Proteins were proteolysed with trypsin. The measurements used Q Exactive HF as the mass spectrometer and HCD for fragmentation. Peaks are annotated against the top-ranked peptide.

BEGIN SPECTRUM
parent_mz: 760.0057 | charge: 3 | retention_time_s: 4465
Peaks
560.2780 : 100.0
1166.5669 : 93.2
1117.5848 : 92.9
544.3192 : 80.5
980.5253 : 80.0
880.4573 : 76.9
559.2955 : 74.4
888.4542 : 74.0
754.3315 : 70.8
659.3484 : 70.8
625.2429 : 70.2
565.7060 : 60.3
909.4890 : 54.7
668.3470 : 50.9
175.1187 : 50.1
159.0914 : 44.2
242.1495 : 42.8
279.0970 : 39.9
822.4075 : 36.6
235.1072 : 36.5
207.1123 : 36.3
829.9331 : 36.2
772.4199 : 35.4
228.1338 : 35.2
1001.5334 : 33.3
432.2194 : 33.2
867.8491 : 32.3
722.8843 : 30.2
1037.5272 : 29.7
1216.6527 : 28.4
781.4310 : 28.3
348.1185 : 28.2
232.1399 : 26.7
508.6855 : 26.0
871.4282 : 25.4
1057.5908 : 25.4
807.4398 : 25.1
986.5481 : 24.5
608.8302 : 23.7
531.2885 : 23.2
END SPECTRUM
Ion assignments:
m/z 175.1187: y1 +R
m/z 544.3192: y5
m/z 659.3484: y6 +D
m/z 888.4542: y8 +QT
m/z 1001.5334: y9 +I
m/z 871.4282: y8-NH3
m/z 754.3315: parent-NH3 3+
Assignment: SGLNAENYENFIQTDAAINR, carrying a calcium ion in place of two protons (+37.947 Da) at an undetermined site, about even